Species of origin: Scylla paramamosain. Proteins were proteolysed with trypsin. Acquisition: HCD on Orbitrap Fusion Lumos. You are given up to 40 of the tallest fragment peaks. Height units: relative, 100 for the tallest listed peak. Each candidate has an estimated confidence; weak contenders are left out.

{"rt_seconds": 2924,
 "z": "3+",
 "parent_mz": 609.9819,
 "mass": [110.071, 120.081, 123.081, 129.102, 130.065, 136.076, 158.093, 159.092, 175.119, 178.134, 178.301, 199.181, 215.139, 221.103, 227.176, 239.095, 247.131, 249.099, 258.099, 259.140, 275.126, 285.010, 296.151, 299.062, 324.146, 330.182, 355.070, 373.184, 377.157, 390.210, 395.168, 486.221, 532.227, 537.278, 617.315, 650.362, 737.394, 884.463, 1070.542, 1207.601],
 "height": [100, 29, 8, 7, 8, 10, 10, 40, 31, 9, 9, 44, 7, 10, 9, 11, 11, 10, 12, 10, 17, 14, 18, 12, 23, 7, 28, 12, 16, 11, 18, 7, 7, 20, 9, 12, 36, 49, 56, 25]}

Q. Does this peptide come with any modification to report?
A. No reportable modification.

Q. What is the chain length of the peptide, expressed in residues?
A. Number of residues: 14.

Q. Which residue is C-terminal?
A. Arginine, R.

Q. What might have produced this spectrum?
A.
1. LLEQHHWFSLFNTR | 99%

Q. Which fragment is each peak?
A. 110.071 = immonium H, 120.081 = immonium F, 158.093 = y1-NH3, 159.092 = immonium W, 175.119 = y1, 199.181 = a2, 227.176 = b2, 247.131 = internal HH-CO, 259.140 = y2-NH3, 275.126 = internal HH, 296.151 = internal HW-CO, 324.146 = internal HW, 373.184 = y3-NH3, 377.157 = internal EQH-H2O, 390.210 = y3, 395.168 = internal EQH, 532.227 = internal EQHH, 537.278 = y4, 650.362 = y5, 737.394 = y6, 884.463 = y7, 1070.542 = y8, 1207.601 = y9

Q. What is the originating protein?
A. Tyrosinase copper-binding domain-containing protein (O3P69_004988, A0AAW0UDF1), residues 81 to 94; it is shared, with other genes numbering 3.

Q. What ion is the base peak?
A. The signal at m/z 110.071 corresponds to immonium H, namely the immonium ion of histidine.

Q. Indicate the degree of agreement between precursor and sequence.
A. Calculated m/z: 609.9812; error: +1.2 ppm.